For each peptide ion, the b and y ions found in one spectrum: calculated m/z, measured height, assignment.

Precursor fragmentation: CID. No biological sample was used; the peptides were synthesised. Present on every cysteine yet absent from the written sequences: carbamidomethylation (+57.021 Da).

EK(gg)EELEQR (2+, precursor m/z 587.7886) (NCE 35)
432.220 = 999 = y_3
303.178 = 889 = y_2
803.389 = 879 = y_6
545.304 = 679 = y_4
674.347 = 589 = y_5
372.188 = 250 = b_2
523.267 = 200 = y_7^2+
501.230 = 180 = b_3
175.119 = 150 = y_1
1000.458 = 140 = b_7
743.357 = 130 = b_5
872.400 = 130 = b_6
315.640 = 90 = b_4^2+
436.703 = 60 = b_6^2+
630.273 = 40 = b_4
273.156 = 20 = y_4^2+
337.677 = 20 = y_5^2+

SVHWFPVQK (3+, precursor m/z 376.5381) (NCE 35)
471.293 = 999 = y_4
236.150 = 420 = y_4^2+
329.161 = 400 = b_5^2+
657.314 = 130 = b_5
147.113 = 40 = y_1
275.171 = 40 = y_2
427.221 = 40 = b_7^2+
520.787 = 40 = y_8^2+
187.108 = 30 = b_2
491.251 = 30 = b_8^2+
309.684 = 20 = y_5^2+
324.167 = 20 = b_3
402.724 = 20 = y_6^2+
510.246 = 20 = b_4

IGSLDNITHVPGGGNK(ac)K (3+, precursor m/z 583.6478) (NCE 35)
699.378 = 999 = y_7
350.193 = 759 = y_7^2+
818.426 = 759 = y_16^2+
789.915 = 689 = y_15^2+
525.783 = 430 = b_10^2+
689.857 = 410 = y_13^2+
476.248 = 230 = b_9^2+
1050.558 = 220 = b_10
518.780 = 200 = y_10^2+
574.309 = 180 = b_11^2+
746.399 = 180 = y_14^2+
602.326 = 160 = y_6
632.344 = 150 = y_12^2+
545.304 = 80 = y_5
575.322 = 80 = y_11^2+
468.257 = 70 = y_9^2+
951.489 = 70 = b_9
399.727 = 50 = y_8^2+
486.256 = 50 = b_5
258.145 = 40 = b_3
798.447 = 40 = y_8
602.820 = 30 = b_12^2+
801.915 = 30 = b_16^2+
371.229 = 20 = b_4
488.283 = 20 = y_4
713.383 = 20 = b_7
716.863 = 20 = b_15^2+
171.113 = 10 = b_2
600.299 = 10 = b_6
631.330 = 10 = b_13^2+
814.430 = 10 = b_8
935.506 = 10 = y_9

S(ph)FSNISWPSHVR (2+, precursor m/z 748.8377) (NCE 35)
595.331 = 999 = y_5
868.442 = 529 = y_7
629.233 = 320 = b_5
591.804 = 250 = y_10^2+
781.410 = 250 = y_6
665.339 = 200 = y_11^2+
498.278 = 90 = y_4
981.526 = 80 = y_8
548.288 = 70 = y_9^2+
902.344 = 60 = b_7
1095.569 = 60 = y_9
411.246 = 40 = y_3
491.267 = 40 = y_8^2+
612.248 = 40 = b_10^2+
716.265 = 40 = b_6
315.074 = 30 = b_2
516.149 = 30 = b_4
274.187 = 20 = y_2
402.106 = 20 = b_3
661.782 = 20 = b_11^2+
1322.557 = 20 = b_11
391.209 = 10 = y_6^2+
1223.488 = 10 = b_10

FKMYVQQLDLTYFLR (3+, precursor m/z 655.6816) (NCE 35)
598.335 = 999 = y_4
699.382 = 709 = y_5
927.493 = 599 = y_7
577.289 = 400 = b_9^2+
435.271 = 390 = y_3
633.831 = 270 = b_10^2+
519.776 = 240 = b_8^2+
812.466 = 200 = y_6
520.792 = 190 = y_8^2+
669.343 = 190 = b_5
570.274 = 180 = b_4
684.355 = 180 = b_11^2+
765.887 = 160 = b_12^2+
909.485 = 160 = y_14^2+
584.822 = 140 = y_9^2+
797.401 = 140 = b_6
845.437 = 140 = y_13^2+
288.203 = 120 = y_2
1040.578 = 120 = y_8
276.171 = 110 = b_2
895.963 = 100 = b_14^2+
925.460 = 100 = b_7
648.851 = 90 = y_10^2+
463.234 = 80 = b_7^2+
779.917 = 80 = y_12^2+
464.250 = 70 = y_7^2+
839.421 = 70 = b_13^2+
1153.571 = 60 = b_9
407.211 = 50 = b_3
1038.544 = 50 = b_8
299.671 = 40 = y_4^2+
399.204 = 40 = b_6^2+
406.737 = 40 = y_6^2+
350.195 = 30 = y_5^2+
698.385 = 30 = y_11^2+
1168.636 = 30 = y_9
285.641 = 10 = b_4^2+

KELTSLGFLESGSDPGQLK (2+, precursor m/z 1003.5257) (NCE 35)
1464.722 = 999 = b_14
542.330 = 659 = y_5
939.478 = 170 = y_18^2+
1334.659 = 160 = y_13
888.442 = 110 = y_9
1118.609 = 90 = b_10
1130.569 = 90 = y_11
989.567 = 80 = b_9
672.393 = 50 = b_6
801.410 = 50 = y_8
876.483 = 50 = b_8
1017.485 = 50 = y_10
1205.641 = 50 = b_11
1277.637 = 50 = y_12
1447.743 = 50 = y_14
930.473 = 40 = b_18^2+
1534.775 = 40 = y_15
1746.854 = 30 = b_17
729.414 = 20 = b_7
873.931 = 20 = b_17^2+
1262.663 = 20 = b_12
1349.695 = 20 = b_13
1635.822 = 20 = y_16
445.277 = 10 = y_4
472.277 = 10 = b_4
657.357 = 10 = y_6
744.389 = 10 = y_7
874.957 = 10 = y_17^2+
1748.906 = 10 = y_17
1859.938 = 10 = b_18

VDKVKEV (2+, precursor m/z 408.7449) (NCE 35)
359.211 = 999 = y_6^2+
301.697 = 719 = y_5^2+
602.387 = 709 = y_5
350.205 = 623 = b_6^2+
717.414 = 537 = y_6
474.292 = 398 = y_4
215.103 = 279 = b_2
442.266 = 269 = b_4
699.404 = 247 = b_6
375.224 = 236 = y_3
570.361 = 150 = b_5
343.198 = 107 = b_3
247.129 = 43 = y_2
118.086 = 21 = y_1
285.684 = 21 = b_5^2+

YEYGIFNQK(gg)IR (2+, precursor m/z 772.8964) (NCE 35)
626.844 = 999 = y_9^2+
919.511 = 989 = y_6
1089.616 = 260 = y_8
530.341 = 170 = y_3
658.399 = 170 = y_4
626.282 = 150 = b_5
293.113 = 130 = b_2
1370.674 = 120 = b_10
1032.595 = 110 = y_7
513.198 = 90 = b_4
1252.680 = 90 = y_9
456.177 = 70 = b_3
288.203 = 60 = y_2
691.365 = 50 = y_10^2+
1015.452 = 50 = b_8
1257.590 = 50 = b_9
545.312 = 40 = y_8^2+
460.259 = 20 = y_6^2+
516.801 = 20 = y_7^2+
887.393 = 20 = b_7

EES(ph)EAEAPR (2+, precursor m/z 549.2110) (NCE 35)
343.209 = 999 = y_3
272.172 = 629 = y_2
472.251 = 370 = y_4
543.289 = 170 = y_5
175.119 = 50 = y_1
839.329 = 50 = y_7
755.213 = 30 = b_6
826.250 = 30 = b_7
259.092 = 20 = b_2
420.168 = 20 = y_7^2+
672.331 = 20 = y_6
484.690 = 10 = y_8^2+
626.171 = 10 = b_5

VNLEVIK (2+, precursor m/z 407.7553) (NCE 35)
601.392 = 999 = y_5
214.119 = 330 = b_2
715.435 = 290 = y_6
488.308 = 220 = y_4
147.113 = 140 = y_1
359.265 = 110 = y_3
260.197 = 80 = y_2
555.314 = 70 = b_5
668.398 = 70 = b_6
327.203 = 60 = b_3
456.245 = 40 = b_4
244.658 = 30 = y_4^2+
358.221 = 30 = y_6^2+
301.200 = 20 = y_5^2+

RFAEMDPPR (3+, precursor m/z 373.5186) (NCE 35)
504.257 = 999 = b_4
484.251 = 460 = y_4
185.116 = 330 = y_3^2+
242.629 = 300 = y_4^2+
369.224 = 300 = y_3
308.150 = 230 = y_5^2+
175.119 = 220 = y_1
318.152 = 190 = b_5^2+
635.297 = 190 = b_5
750.324 = 140 = b_6
272.172 = 90 = y_2
304.177 = 80 = b_2
252.632 = 40 = b_4^2+
615.292 = 40 = y_5
424.192 = 20 = b_7^2+
472.718 = 20 = b_8^2+

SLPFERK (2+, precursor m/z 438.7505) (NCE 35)
338.692 = 999 = y_5^2+
676.378 = 300 = y_5
201.123 = 50 = b_2
303.214 = 50 = y_2
579.325 = 40 = y_4
432.257 = 20 = y_3
395.235 = 10 = y_6^2+